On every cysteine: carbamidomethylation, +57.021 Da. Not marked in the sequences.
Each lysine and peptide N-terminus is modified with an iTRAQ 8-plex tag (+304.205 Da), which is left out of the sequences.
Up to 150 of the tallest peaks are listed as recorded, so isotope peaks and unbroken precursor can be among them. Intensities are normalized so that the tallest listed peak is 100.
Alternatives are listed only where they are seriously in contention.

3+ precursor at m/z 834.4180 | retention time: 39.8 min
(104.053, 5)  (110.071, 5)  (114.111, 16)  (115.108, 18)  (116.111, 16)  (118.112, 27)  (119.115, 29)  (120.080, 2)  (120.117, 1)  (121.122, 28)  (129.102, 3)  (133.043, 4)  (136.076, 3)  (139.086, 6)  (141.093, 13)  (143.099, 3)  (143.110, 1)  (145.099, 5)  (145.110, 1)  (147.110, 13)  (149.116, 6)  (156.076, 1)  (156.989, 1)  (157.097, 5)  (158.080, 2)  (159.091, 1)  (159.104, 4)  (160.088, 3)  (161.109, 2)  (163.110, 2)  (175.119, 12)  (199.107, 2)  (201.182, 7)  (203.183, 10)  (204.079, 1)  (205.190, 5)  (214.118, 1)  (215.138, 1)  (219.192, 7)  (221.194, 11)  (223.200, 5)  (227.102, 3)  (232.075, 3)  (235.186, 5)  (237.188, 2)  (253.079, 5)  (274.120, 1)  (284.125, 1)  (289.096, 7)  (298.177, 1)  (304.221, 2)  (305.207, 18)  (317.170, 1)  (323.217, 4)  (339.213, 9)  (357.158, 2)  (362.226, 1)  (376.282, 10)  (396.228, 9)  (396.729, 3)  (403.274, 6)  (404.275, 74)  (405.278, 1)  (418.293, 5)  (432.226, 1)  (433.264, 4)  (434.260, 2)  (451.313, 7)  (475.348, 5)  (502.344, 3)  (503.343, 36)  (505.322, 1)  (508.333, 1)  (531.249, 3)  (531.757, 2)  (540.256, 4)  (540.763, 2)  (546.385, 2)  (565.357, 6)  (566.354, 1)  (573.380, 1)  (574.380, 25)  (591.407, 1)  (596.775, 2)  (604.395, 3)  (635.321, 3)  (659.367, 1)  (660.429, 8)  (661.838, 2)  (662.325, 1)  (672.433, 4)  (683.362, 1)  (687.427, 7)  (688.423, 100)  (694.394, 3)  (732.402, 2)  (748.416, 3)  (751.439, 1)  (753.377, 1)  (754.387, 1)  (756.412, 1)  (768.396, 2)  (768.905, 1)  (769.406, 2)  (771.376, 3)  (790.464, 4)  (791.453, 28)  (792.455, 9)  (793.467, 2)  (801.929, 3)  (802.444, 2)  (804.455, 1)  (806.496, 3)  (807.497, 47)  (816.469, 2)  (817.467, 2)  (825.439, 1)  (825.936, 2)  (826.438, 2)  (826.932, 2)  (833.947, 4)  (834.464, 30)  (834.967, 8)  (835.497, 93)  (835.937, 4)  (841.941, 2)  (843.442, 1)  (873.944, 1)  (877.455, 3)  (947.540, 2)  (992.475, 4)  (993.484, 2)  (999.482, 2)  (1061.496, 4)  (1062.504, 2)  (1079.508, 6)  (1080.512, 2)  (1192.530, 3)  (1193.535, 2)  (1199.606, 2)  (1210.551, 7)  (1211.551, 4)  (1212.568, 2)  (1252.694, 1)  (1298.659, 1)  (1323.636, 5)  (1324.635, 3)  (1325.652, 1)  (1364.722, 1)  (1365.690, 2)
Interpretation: QSDIEDSMICAGVPEGGK (confidence 90%)
Mods: only the fixed ones
Calculated mass: 2500.2399 Da
Error: -3.1 ppm
Matched intensity: 26%
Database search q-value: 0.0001
Precursor neutral mass: 2500.232 Da
Cleavage: one end was not made by the enzyme
Order taken from the database: S2-D3, C10-A11, G12-V13
Fragment ions:
* 119.115 = reporter ion
* 791.453 = y5+
* 121.122 = reporter ion
* 118.112 = reporter ion
* 115.108 = reporter ion
* 114.111 = reporter ion
* 116.111 = reporter ion
* 792.455 = y5+ M+1
* 396.228 = y5++
* 451.313 = y1+
* 1210.551 = b8+
* 565.357 = y3+
* 1079.508 = b7+
* 104.053 = immonium M
* 1323.636 = b9+
* 1061.496 = b7-H2O+
* 133.043 = immonium C(cam)
* 1211.551 = b8+ M+1
* 992.475 = b6+
* 433.264 = b1+
* 748.416 = b4+
* 694.394 = y4+
* 635.321 = b3+
* 1324.635 = b9+ M+1
* 1192.530 = b8-H2O+
* 396.729 = y5++ M+1
* 877.455 = b5+
* 1080.512 = b7+ M+1
* 1193.535 = b8-H2O+ M+1
* 1062.504 = b7-H2O+ M+1
* 947.540 = y7+
* 993.484 = b6+ M+1
* 120.117 = reporter ion
* 508.333 = y2+

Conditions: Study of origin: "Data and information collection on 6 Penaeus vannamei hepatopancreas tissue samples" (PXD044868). The sample originates from Penaeus vannamei. Conditions of this sample: material: hepatopancreas; treatment: white spot syndrome virus infection; time: 12 h post infection. The digestion used trypsin. For these measurements the instrument was Q Exactive HF.